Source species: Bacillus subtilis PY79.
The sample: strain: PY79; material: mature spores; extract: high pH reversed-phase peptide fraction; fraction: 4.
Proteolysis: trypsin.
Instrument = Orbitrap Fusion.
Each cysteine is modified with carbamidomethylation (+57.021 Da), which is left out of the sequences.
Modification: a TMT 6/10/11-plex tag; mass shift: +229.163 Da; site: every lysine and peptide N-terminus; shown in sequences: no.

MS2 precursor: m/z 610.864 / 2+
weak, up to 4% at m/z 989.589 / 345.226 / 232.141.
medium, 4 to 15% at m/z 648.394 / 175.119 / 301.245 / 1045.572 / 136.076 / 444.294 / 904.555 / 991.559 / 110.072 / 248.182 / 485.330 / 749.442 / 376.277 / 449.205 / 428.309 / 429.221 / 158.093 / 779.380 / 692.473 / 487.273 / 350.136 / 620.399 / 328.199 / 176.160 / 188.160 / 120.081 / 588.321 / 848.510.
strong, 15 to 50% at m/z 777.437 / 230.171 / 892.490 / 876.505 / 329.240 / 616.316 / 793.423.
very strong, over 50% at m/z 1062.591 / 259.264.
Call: VVGYEVLGR
Chance of being right: 99%
Modifications: only the fixed ones | Share of listed intensity explained: 49% | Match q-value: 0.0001 | From protein: Uncharacterized EAL-domain containing protein YkuI (ykuI, O35014) | Measured neutral mass: 1219.713 Da | Stretches of unproven order: none
Fragment ions: 136.076 Imm-Y, 158.093 y1-NH3, 175.119 y1, 230.171 whole tag, 232.141 y2, 301.245 a1, 328.199 y3-NH3, 329.240 b1, 345.226 y3, 350.136 internal GYE, 428.309 b2, 444.294 y4, 449.205 internal VGYE, 485.330 b3, 620.399 a4, 648.394 b4, 749.442 a5, 777.437 b5, 793.423 y7, 848.510 a6, 876.505 b6, 892.490 y8, 989.589 b7